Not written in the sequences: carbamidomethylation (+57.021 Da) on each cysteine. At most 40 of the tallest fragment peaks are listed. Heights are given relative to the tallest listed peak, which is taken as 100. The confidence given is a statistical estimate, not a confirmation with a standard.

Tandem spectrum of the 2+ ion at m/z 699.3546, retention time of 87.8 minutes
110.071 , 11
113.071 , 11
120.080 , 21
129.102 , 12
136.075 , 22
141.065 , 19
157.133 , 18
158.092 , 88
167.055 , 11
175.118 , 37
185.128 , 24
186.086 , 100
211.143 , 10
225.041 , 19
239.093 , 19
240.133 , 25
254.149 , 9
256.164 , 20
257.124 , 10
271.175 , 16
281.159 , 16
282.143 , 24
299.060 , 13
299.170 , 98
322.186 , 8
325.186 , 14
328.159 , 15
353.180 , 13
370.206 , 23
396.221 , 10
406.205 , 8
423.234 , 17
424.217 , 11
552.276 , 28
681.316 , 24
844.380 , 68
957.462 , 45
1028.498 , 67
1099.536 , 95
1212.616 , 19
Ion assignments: 186.086 (b(2)) | 299.170 (b(3)) | 1099.536 (y(9)) | 158.092 (a(2)) | 844.380 (y(6)) | 1028.498 (y(8)) | 957.462 (y(7)) | 175.118 (y(1)) | 552.276 (y(4)) | 681.316 (y(5)) | 185.128 (int. AL) | 282.143 (b(3)-NH3) | 370.206 (b(4)) | 136.075 (imm(Y)) | 120.080 (imm(F)) | 256.164 (int. ALA) | 1212.616 (y(10)) | 157.133 (int. AL-CO) | 423.234 (y(3)) | 271.175 (a(3)) | 281.159 (b(3)-H2O) | 353.180 (b(4)-NH3) | 424.217 (b(5)-NH3) | 322.186 (y(2)) | 406.205 (y(3)-NH3)
Sequence: NALAALYEETFR
Match confidence: confident
Next best: n/a
Mods: none
Intensity explained: 81%
Species: Nitrospira moscoviensis
Precursor neutral mass: 1396.695 Da
Residues the ladder does not order: N1-A2

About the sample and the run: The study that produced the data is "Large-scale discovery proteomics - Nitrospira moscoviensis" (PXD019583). The sample was obtained from Nitrospira moscoviensis. Sample details: run type: fraction series; strain: M-1; genome: NZ_CP011801.1; material: cells; medium: NOB mineral salts medium with nitrite; setting: membrane bioreactor, steady state; extract: soluble protein fraction, high pH reversed-phase fractionated; fraction: high pH fraction 6. The protein sample was treated with trypsin for digestion. Measurements were performed with Q Exactive as the instrument.